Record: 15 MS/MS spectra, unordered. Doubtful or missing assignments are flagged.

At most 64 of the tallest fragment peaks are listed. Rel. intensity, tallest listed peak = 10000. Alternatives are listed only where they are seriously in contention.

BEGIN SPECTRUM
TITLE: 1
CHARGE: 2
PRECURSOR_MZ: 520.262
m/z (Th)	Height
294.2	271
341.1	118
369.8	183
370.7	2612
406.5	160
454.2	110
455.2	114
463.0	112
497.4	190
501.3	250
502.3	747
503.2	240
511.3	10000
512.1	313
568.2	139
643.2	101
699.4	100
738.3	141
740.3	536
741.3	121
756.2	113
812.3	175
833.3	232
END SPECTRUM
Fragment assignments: 511.3: p-H2O++
ID: (+57.02)-EDGNILGHK
Reliability: 35%
Not ruled out: E(+57.02)DGNILGHK, 25%; ED(+57.02)GNILGHK, 15%; none of these, 25%
Too few site-determining ions to place the modification firmly.

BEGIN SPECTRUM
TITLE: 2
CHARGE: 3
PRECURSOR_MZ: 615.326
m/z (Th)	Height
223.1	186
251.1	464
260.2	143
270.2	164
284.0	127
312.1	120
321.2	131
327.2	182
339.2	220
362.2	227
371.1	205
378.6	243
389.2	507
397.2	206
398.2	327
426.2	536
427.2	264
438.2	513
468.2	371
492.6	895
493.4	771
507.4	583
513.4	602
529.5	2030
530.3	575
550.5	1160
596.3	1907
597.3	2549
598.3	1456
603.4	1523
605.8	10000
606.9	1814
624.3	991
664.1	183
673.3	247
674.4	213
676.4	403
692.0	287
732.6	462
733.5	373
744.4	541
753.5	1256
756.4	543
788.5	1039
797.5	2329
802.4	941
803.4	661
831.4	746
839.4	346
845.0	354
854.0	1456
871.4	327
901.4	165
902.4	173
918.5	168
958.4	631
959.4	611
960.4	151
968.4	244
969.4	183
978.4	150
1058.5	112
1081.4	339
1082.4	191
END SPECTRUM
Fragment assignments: 389.2: y3, 744.4: y6, 831.4: y7, 513.4: y8++, 797.5: y13++, 854.0: y14++, 251.1: b2, 507.4: b8++, 550.5: b9++, 371.1: y3-H2O, 788.5: y13-H2O++, 362.2: b3-H2O, 802.4: b7-NH3
ID: HLEINPDH(+57.02)SIIETLR
Reliability: 70%
Not ruled out: none of these, 30%

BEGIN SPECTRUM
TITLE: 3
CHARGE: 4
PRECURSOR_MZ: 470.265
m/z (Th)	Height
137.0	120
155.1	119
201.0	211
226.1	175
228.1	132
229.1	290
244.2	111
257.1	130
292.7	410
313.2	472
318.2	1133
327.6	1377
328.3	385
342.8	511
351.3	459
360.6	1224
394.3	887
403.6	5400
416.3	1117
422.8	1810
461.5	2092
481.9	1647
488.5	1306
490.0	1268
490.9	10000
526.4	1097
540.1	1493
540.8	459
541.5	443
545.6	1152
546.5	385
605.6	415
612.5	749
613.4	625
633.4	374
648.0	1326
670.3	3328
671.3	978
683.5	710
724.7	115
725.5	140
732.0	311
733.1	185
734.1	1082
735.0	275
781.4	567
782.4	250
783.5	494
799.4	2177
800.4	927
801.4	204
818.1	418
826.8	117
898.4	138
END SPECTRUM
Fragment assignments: 155.1: y1, 313.2: y3, 526.4: y6, 670.3: y8, 799.4: y9, 898.4: y10, 612.5: y13++, 648.0: y14++, 683.5: y15++, 732.0: y16++, 488.5: y16+++, 416.3: b3, 292.7: b5++, 490.9: b9++, 327.6: b9+++, 360.6: b10+++, 403.6: b11+++, 633.4: b12++, 734.1: b15++, 490.0: b15+++, 783.5: b16++, 394.3: y4-H2O, 781.4: y9-H2O, 481.9: b9-H2O++, 818.1: b17-H2O++, 671.3: y8 iso1, 800.4: y9 iso1
ID: R(+10.01)IK(+8.01)PAATSHVEGSGGVSAK(+8.01)
Reliability: 99%
Not ruled out: none
Formula: C60[13C]18H134N18[15N]8O26
Theoretical neutral mass: 1877.0329 Da
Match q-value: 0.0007

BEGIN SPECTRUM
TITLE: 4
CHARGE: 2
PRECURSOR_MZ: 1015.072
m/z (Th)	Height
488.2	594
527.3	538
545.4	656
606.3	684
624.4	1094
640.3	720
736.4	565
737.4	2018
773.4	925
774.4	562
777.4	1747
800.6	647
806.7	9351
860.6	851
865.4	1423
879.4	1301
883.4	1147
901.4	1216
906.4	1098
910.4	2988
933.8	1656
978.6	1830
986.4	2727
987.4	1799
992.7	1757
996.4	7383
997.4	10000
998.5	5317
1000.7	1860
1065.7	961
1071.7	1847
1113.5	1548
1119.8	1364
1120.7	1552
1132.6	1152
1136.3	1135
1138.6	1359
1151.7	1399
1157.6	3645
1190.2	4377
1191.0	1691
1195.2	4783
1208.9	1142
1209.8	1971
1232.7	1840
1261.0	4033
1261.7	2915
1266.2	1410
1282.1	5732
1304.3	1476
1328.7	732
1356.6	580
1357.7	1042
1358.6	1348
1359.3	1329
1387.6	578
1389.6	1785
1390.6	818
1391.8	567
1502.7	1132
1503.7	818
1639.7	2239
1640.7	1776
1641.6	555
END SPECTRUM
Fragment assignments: 777.4: y6, 906.4: y7, 1132.6: y9, 1261.0: y10, 879.4: b8-H2O, 800.6: b14-H2O++, 1389.6: y11 or b12, 1502.7: y12 or b13
ID: LAQLTLEQILEHLDNLR(+10.01)
Reliability: 60%
Not ruled out: none of these, 40%

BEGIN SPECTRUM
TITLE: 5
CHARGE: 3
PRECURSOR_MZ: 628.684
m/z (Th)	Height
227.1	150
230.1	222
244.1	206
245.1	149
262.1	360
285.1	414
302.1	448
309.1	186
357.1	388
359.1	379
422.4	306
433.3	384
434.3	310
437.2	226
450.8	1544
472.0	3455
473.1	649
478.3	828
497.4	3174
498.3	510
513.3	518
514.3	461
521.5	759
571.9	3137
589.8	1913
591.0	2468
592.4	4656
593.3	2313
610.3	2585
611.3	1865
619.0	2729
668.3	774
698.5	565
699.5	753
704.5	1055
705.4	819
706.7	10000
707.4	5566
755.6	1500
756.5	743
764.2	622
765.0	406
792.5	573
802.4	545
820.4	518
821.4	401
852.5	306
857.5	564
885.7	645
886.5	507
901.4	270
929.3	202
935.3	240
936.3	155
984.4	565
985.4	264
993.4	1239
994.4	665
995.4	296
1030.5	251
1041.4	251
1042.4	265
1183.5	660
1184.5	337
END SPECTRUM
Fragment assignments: 478.3: y4, 450.8: y8++, 1183.5: y11, 592.4: y11++, 857.5: y15++, 571.9: y15+++, 591.0: y16+++, 357.1: b3, 984.4: b9, 1041.4: b10, 521.5: b10++, 589.8: b11++, 852.5: b16++, 755.6: y14-H2O++, 472.0: b4 or y13+++, 706.7: y13++ or y6, 985.4: b9 iso1, 1184.5: y11 iso1
ID: LGWDPK(+4.03)PGEGHLDALLR(+6.02)
Reliability: 99%
Not ruled out: none
Formula: C79[13C]6H128[2H]4N24O24
Theoretical neutral mass: 1883.0299 Da
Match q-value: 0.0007

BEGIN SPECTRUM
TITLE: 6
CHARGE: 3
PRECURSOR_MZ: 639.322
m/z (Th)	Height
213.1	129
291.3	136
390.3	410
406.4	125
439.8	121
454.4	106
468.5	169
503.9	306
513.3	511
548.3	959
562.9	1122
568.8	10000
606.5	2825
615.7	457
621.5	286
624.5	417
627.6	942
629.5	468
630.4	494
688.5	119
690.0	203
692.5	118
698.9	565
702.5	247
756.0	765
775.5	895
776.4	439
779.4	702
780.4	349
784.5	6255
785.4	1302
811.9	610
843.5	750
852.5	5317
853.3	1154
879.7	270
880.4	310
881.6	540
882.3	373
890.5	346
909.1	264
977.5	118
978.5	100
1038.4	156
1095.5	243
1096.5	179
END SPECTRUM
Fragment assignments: 513.3: y4, 779.4: y6, 390.3: y6++, 1095.5: y9, 548.3: y9++, 698.9: y12++, 756.0: y13++, 784.5: y14++, 852.5: y15++, 568.8: y15+++, 909.1: y16++, 606.5: y16+++, 213.1: b2, 621.5: b6, 692.5: b7, 702.5: b13++, 881.6: b16++, 690.0: y12-H2O++, 775.5: y14-H2O++, 843.5: y15-H2O++, 562.9: y15-H2O+++, 780.4: y6 iso1, 1096.5: y9 iso1
ID: VLK(+8.01)GNTAEGC(+57.02)VHETQEK(+8.01)
Reliability: 99%
Not ruled out: none
Formula: C66[13C]12H130N20[15N]4O29S
Theoretical neutral mass: 1914.9440 Da
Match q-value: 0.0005

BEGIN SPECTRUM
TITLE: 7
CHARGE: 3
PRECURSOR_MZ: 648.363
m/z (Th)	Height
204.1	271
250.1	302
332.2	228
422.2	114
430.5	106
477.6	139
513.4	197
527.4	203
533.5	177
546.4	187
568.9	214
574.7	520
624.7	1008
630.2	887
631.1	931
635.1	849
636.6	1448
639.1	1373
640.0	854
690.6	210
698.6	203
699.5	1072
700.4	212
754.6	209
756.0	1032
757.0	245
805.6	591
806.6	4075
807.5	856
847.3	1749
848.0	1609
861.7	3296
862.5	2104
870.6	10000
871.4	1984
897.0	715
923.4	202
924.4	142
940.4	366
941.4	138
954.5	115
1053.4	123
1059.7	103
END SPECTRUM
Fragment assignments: 250.1: y2, 635.1: y11++, 699.5: y12++, 756.0: y13++, 870.6: y15++, 204.1: b2, 332.2: b3, 847.3: b15++, 897.0: b16++, 568.9: y10-H2O++, 624.7: y16+++ or b11-H2O++, 806.6: y14++ or y7
ID: AK(+4.03)QTLENER(+6.02)GELANEVK(+4.03)
Reliability: 99%
Not ruled out: none
Formula: C74[13C]6H129[2H]8N25O30
Theoretical neutral mass: 1942.0667 Da
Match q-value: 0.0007

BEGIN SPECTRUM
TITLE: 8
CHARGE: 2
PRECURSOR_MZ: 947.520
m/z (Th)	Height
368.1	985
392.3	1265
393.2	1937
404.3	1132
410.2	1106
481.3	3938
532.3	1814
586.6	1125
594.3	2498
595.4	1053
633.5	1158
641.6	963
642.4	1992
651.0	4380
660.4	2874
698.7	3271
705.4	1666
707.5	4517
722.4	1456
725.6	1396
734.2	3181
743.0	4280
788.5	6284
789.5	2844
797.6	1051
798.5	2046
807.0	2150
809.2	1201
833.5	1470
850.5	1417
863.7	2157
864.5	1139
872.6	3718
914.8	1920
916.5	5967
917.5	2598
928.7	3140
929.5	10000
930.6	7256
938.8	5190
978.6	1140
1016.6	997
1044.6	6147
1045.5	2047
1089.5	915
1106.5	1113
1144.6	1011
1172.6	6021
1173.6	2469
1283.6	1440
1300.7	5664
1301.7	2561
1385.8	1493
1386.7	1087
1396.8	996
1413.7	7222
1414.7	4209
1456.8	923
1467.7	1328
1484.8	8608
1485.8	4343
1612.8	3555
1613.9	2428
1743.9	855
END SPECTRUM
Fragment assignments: 410.2: y3, 481.3: y4, 594.3: y5, 722.4: y6, 850.5: y7, 978.6: y8, 1106.5: y9, 404.3: b3, 532.3: b4, 660.4: b5, 788.5: b6, 916.5: b7, 1044.6: b8, 1172.6: b9, 1300.7: b10, 651.0: b10++, 1413.7: b11, 707.5: b11++, 1484.8: b12, 743.0: b12++, 1612.8: b13, 807.0: b13++, 1743.9: b14, 872.6: b14++, 392.3: y3-H2O, 393.2: y3-NH3, 705.4: y6-NH3, 833.5: y7-NH3, 1089.5: y9-NH3, 642.4: b5-H2O, 1283.6: b10-NH3, 1396.8: b11-NH3, 1467.7: b12-NH3, 1016.6: a8, 1144.6: a9, 1385.8: a11, 1456.8: a12, 938.8: p-H2O++, 595.4: y5 iso1, 789.5: b6 iso1, 917.5: b7 iso1, 1045.5: b8 iso1, 1173.6: b9 iso1, 1301.7: b10 iso1, 1414.7: b11 iso1, 1485.8: b12 iso1, 1613.9: b13 iso1
ID: R(+6.02)LQQQQQQQQLAQMK(+4.03)
Reliability: 99%
Not ruled out: none
Formula: C71[13C]6H130[2H]4N28O25S
Theoretical neutral mass: 1893.0248 Da
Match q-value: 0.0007

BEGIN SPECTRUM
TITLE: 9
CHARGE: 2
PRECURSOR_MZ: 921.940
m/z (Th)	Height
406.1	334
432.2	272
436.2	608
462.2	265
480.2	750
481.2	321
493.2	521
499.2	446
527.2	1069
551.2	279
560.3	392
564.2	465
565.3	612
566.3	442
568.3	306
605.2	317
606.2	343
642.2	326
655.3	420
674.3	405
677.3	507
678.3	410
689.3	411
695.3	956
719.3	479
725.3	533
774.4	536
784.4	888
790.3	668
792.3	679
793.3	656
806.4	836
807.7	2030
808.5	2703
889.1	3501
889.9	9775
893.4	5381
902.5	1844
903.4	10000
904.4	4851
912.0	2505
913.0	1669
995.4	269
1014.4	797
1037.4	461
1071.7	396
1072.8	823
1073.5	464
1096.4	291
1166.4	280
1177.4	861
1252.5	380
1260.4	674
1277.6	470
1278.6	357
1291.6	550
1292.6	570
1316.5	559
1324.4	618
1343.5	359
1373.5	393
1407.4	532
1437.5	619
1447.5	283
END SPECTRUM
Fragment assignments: 527.2: y3, 642.2: y4, 1014.4: y8, 1177.4: y9, 1324.4: y10, 1437.5: y11, 719.3: y11++, 406.1: b4, 1316.5: b12
ID: K(+4.03)GTDIM(+15.99)YTGTLDC(+57.02)WR(+6.02)
Reliability: 60%
Not ruled out: none of these, 40%

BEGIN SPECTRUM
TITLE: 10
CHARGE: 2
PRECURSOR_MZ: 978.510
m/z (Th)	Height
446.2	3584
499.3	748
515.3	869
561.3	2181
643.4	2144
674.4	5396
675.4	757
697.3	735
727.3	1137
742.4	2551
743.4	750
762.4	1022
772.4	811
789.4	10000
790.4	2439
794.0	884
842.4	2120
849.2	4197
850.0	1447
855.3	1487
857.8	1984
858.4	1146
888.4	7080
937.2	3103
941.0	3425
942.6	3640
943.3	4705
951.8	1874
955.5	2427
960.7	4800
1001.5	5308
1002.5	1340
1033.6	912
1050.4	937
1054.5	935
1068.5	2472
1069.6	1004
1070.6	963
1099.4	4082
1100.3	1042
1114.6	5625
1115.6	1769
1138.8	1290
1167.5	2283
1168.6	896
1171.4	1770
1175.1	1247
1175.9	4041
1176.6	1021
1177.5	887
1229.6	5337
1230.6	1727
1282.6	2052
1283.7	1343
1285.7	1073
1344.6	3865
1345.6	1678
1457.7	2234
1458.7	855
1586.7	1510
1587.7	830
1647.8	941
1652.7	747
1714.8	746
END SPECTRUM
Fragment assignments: 446.2: y3, 561.3: y4, 674.4: y5, 789.4: y6, 888.4: y7, 1001.5: y8, 1114.6: y9, 1229.6: y10, 1344.6: y11, 1457.7: y12, 1586.7: y13, 794.0: y13++, 1714.8: y14, 499.3: b4, 727.3: b6, 842.4: b7, 955.5: b8, 1068.5: b9, 1167.5: b10, 1282.6: b11, 1647.8: b14, 772.4: y6-NH3, 1050.4: b9-H2O, 675.4: y5 iso1, 790.4: y6 iso1, 1002.5: y8 iso1, 1069.6: b9 iso1, 1115.6: y9 iso1, 1168.6: b10 iso1, 1230.6: y10 iso1, 1283.7: b11 iso1, 1345.6: y11 iso1, 1458.7: y12 iso1, 1587.7: y13 iso1
ID: LQQELDDLLVDLDHQR(+6.02)
Reliability: 99%
Not ruled out: none
Formula: C77[13C]6H136N24O30
Theoretical neutral mass: 1955.0055 Da
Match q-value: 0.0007

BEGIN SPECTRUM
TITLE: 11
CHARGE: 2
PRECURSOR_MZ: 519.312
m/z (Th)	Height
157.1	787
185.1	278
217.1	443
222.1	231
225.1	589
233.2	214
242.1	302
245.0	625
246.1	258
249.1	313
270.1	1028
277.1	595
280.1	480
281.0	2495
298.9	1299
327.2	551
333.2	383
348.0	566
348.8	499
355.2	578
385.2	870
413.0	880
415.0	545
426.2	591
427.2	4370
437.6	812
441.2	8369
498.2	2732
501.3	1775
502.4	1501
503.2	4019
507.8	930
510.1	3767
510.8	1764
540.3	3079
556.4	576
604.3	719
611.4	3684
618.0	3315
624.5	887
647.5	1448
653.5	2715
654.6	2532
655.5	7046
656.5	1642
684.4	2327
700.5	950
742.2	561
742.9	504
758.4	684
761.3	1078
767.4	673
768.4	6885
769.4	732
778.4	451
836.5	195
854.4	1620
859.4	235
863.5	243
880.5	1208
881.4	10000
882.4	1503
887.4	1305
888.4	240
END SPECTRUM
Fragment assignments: 280.1: y2, 427.2: y3, 540.3: y4, 653.5: y5, 327.2: y5++, 768.4: y6, 881.4: y7, 441.2: y7++, 157.1: b2, 270.1: b3, 385.2: b4, 498.2: b5, 611.4: b6, 758.4: b7, 887.4: b8, 863.5: y7-H2O, 242.1: a3, 859.4: a8, 510.1: p-H2O++, 769.4: y6 iso1, 882.4: y7 iso1, 888.4: b8 iso1
ID: GVIDLIFEK(+4.03)
Reliability: 99%
Not ruled out: none
Formula: C49H76[2H]4N10O14
Theoretical neutral mass: 1036.6107 Da
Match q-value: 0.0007

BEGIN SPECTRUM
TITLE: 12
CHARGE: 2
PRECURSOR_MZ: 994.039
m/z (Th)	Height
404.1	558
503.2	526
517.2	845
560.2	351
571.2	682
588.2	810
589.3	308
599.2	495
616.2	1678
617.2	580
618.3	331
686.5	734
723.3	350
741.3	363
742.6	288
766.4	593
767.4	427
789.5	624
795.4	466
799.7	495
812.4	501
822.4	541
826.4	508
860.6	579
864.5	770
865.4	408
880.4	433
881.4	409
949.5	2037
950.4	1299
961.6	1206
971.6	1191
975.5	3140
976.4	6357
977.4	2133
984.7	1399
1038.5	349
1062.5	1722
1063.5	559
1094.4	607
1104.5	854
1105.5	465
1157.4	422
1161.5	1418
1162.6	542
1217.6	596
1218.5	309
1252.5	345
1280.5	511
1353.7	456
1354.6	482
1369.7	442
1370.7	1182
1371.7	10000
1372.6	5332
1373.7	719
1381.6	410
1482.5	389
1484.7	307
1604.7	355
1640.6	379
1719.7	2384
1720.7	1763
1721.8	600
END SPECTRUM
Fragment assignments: 789.5: y7, 949.5: y8, 1062.5: y9, 1161.5: y10, 1371.7: y12, 686.5: y12++, 864.5: y15++, 503.2: b4, 616.2: b5, 826.4: b7, 1038.5: b9, 1369.7: b12, 1604.7: b14, 1719.7: b15, 1353.7: y12-H2O, 1354.6: y12-NH3, 599.2: b5-NH3, 588.2: a5, 984.7: p-H2O++, 617.2: b5 iso1, 950.4: y8 iso1, 1063.5: y9 iso1, 1162.6: y10 iso1, 1372.6: y12 iso1, 1720.7: b15 iso1
ID: VC(+57.02)ENIPIVLC(+57.02)GNK(+8.01)VDIK(+8.01)
Reliability: 99%
Not ruled out: none
Formula: C73[13C]12H147N19[15N]4O26S2
Theoretical neutral mass: 1986.0613 Da
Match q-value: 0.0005

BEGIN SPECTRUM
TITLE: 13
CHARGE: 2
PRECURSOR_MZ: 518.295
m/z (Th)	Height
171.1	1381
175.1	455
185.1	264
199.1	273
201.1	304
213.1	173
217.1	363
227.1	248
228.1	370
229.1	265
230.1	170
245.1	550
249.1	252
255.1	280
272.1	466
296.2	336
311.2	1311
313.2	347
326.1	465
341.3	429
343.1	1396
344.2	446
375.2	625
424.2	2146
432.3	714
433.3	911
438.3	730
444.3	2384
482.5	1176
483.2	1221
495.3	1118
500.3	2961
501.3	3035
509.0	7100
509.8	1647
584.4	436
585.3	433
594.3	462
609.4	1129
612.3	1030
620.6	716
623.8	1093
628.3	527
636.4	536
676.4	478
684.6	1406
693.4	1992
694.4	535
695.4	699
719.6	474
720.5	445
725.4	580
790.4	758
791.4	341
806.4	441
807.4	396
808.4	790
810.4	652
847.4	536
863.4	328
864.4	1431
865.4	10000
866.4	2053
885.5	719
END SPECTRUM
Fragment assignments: 311.2: y2, 424.2: y3, 636.4: y5, 693.4: y6, 808.4: y7, 865.4: y8, 433.3: y8++, 483.2: y9++, 171.1: b2, 228.1: b3, 343.1: b4, 612.3: b7, 725.4: b8, 885.5: b9, 676.4: y6-NH3, 790.4: y7-H2O, 847.4: y8-H2O, 495.3: b6-H2O, 594.3: b7-H2O, 509.0: p-H2O++, 694.4: y6 iso1, 866.4: y8 iso1
ID: AVGDGIVLC(+57.02)K(+4.03)
Reliability: 99%
Not ruled out: none
Formula: C44H74[2H]4N12O14S
Theoretical neutral mass: 1034.5732 Da
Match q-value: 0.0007

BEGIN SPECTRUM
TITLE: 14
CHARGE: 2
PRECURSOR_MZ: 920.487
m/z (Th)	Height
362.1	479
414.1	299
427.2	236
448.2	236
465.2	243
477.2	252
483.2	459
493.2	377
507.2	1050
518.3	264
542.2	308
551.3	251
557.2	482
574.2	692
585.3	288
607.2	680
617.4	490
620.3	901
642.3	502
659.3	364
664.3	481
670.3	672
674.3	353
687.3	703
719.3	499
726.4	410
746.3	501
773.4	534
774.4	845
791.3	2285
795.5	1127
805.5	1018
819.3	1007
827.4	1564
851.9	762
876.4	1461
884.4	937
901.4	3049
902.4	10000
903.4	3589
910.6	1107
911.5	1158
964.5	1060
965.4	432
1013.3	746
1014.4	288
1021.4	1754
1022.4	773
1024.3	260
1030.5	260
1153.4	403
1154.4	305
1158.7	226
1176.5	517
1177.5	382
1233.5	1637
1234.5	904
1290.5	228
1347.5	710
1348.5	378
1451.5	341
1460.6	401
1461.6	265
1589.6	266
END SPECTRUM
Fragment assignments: 518.3: y4, 827.4: y7, 414.1: y7++, 1021.4: y8, 1233.5: y10, 1347.5: y11, 674.3: y11++, 1460.6: y12, 795.5: y13++, 851.9: y14++, 493.2: b4, 607.2: b5, 819.3: b7, 1013.3: b8, 507.2: b8++, 1451.5: b12, 362.1: b3-H2O, 687.3: b6-NH3, 465.2: a4, 791.3: a7, 911.5: p-H2O++, 1014.4: b8 iso1, 1022.4: y8 iso1, 1234.5: y10 iso1, 1348.5: y11 iso1, 1461.6: y12 iso1
ID: HLEINPDH(+57.02)PIVETLR
Reliability: 55%
Not ruled out: HLEINPD(+57.02)HPIVETLR, 20%; none of these, 25%
Too few site-determining ions to place the modification firmly.

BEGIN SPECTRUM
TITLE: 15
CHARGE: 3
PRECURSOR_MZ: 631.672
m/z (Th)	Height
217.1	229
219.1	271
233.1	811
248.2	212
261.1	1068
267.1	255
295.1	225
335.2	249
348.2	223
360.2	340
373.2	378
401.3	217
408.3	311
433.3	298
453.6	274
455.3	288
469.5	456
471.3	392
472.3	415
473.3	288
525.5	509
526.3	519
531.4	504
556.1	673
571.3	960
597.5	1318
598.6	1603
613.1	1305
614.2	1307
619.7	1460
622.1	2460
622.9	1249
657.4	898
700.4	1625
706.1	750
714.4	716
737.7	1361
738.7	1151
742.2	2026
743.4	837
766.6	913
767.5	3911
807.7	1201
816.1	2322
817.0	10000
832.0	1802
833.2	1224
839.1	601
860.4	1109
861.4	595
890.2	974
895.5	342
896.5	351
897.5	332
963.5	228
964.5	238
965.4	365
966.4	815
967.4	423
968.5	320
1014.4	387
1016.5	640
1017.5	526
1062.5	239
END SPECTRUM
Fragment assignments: 408.3: y3, 571.3: y4, 700.4: y5, 767.5: y13++, 817.0: y14++, 261.1: b2, 360.2: b3, 963.5: b9, 597.5: b11++, 233.1: a2
ID: IFVGGIK(+4.03)EDTEEYNLR(+6.02)
Reliability: 99%
Not ruled out: none
Formula: C78[13C]6H127[2H]4N21O28
Theoretical neutral mass: 1891.9925 Da
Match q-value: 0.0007

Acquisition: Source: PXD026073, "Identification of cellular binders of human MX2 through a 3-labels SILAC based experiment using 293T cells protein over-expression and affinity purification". Source organism: Homo sapiens. Peptides were produced with trypsin as the protease. The experiment used LTQ Orbitrap Velos as its mass spectrometer. Fragment masses are of low resolution, good to about 0.5 m/z.